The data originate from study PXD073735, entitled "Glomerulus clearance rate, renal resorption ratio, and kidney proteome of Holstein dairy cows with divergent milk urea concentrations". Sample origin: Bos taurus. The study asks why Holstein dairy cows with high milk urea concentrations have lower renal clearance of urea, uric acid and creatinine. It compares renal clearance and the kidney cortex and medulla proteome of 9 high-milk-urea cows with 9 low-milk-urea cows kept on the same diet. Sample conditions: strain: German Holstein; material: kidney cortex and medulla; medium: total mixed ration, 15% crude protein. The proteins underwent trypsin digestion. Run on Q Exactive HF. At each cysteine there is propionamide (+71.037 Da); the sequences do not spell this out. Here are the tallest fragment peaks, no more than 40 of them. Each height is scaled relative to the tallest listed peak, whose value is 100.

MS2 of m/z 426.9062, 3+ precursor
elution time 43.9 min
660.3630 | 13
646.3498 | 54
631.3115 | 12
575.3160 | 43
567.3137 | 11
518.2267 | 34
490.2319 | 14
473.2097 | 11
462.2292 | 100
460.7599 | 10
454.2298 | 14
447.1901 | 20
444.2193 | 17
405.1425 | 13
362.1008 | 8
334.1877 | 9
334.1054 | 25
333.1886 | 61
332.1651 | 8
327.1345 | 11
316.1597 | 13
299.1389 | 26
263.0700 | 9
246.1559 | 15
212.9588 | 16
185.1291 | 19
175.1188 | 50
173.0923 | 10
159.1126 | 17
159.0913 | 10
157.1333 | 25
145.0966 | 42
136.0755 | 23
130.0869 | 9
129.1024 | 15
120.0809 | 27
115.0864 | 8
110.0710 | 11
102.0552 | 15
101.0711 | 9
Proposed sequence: TASVFLLEKDR [0.90]
Mods: none | Calculated monoisotopic mass: 1277.6980 Da | Error: -0.9 ppm | Explained intensity: 20% | Source protein: THO complex subunit 3 (THOC3, Q29RH4) | Observed mass: 1277.697 Da | Residues the ladder does not order: T1-A2, S3-V4, F5-L6, L7-D10
Fragment annotation:
* 175.12 = y1
* 660.36 = y5
* 460.76 = y7^2+
* 173.09 = b2
* 145.10 = a2
* 102.06 = imm(E)
* 120.08 = imm(F)
Probable co-eluting peptide: LADM[+15.9949]ALALESAR (3+), giving b2 185.13, y2 246.16, y3 333.19, b4 447.19, y4 462.23, b5 518.23, y5 575.32, b6 631.31, y6 646.35